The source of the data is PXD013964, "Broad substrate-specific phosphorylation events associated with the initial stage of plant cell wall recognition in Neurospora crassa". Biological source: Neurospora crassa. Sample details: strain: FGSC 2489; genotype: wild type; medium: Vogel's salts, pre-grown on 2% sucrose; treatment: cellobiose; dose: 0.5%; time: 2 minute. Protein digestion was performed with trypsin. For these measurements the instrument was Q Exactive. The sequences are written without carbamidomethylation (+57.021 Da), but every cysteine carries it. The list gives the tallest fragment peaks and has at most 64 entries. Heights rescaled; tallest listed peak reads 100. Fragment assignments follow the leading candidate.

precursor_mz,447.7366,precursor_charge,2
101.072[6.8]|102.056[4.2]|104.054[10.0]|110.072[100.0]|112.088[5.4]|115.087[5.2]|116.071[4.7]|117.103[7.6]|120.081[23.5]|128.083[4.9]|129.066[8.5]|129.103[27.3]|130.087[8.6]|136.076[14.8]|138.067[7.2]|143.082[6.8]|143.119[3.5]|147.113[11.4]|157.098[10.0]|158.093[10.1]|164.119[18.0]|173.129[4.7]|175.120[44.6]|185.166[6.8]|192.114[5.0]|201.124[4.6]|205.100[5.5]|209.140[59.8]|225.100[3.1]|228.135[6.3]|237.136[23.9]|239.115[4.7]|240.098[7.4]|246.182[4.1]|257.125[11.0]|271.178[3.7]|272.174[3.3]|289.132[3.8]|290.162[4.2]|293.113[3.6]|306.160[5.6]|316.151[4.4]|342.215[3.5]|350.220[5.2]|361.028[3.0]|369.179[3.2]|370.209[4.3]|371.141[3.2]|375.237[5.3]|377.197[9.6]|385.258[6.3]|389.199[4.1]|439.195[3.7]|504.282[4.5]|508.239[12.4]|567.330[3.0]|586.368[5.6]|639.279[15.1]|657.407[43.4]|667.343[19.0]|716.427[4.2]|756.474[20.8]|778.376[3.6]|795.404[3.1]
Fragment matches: [(101.07, "Q immonium"), (102.06, "E immonium"), (112.09, "R-NH3 immonium"), (136.08, "Y immonium"), (158.09, "y_1-NH3+"), (175.12, "y_1+"), (228.14, "b_2+"), (375.24, "y_3+"), (389.20, "y_6-H2O++"), (504.28, "y_4+"), (667.34, "y_5+"), (778.38, "y_6-NH3+"), (795.40, "y_6+")]
ID: VQYELSR
Reliability: 99%
Lower-ranked matches: none
Elemental formula: C39H63N11O13 | Monoisotopic mass: 893.4607 Da | Explained intensity: 19% | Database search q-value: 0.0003 | Precursor neutral mass: 893.459 Da | Residues whose order the peaks leave open: L5-S6